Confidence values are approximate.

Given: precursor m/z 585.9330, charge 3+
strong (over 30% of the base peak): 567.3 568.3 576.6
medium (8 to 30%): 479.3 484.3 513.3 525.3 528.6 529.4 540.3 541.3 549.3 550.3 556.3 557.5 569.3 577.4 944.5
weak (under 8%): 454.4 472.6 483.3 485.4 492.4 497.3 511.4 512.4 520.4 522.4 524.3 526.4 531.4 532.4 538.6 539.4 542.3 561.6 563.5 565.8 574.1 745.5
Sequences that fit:
* (ac)-MDELAGGGGGGPGM(ox)AAPPR: 85%
Modified residues: acetylation on the N-terminus and oxidation on M14 | Molecular formula: C71H114N22O26S2 | Calculated mass: 1754.7716 Da | Error: +3.2 ppm | Bond coverage: 5 of 18 | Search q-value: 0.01 | From protein: Striatin-3 (STRN3, Q13033) | Species: Homo sapiens | Precursor neutral mass: 1754.777 Da | Residues whose order the peaks leave open: M1-L4, A5-G6, P12-M14, A15-R19
Matched peaks:
mz,ion
549.3,y13²⁺
944.5,b11
531.4,b4
511.4,y5
492.4,y11²⁺

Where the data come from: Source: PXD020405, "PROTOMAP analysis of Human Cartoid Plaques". Derived from Homo sapiens. Proteins were subjected to digestion with trypsin. Peptide fragmentation: CID. Expect fragment mass errors of up to 0.5 m/z.